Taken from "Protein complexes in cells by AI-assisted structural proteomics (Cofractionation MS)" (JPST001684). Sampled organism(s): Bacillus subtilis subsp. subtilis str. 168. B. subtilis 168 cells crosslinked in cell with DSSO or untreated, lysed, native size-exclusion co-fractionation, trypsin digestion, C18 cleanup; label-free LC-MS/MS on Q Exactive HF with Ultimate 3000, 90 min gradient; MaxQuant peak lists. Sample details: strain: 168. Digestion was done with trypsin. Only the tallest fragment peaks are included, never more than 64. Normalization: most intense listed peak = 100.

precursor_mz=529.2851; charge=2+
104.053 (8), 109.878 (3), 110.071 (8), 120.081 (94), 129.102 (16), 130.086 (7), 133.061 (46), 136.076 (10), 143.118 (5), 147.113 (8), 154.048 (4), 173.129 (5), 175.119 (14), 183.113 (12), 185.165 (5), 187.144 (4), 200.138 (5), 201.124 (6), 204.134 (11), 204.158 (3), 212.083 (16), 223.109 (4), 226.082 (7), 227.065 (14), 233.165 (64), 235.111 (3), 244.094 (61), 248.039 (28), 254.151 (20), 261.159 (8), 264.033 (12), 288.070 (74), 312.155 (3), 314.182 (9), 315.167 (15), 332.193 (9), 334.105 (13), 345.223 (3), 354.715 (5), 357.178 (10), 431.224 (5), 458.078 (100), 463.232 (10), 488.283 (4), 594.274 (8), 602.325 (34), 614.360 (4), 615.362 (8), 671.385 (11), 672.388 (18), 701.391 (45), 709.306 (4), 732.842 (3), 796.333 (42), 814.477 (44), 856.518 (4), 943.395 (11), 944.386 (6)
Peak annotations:
175.119: y(1)
226.082: b(2)-H2O
227.065: b(2)-NH3
244.094: b(2)
345.223: y(3)
357.178: b(3)
488.283: y(4)
602.325: y(5)
701.391: y(6)
814.477: y(7)
Ranking:
* DQLVNE(+14.02)GIR (90%)
Chemical formula: C44H76N14O16
Matched intensity: 23%
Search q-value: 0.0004
Protein match: Translation initiation factor IF-3 (infC, P55872)
Species: Bacillus subtilis
Precursor neutral mass: 1056.556 Da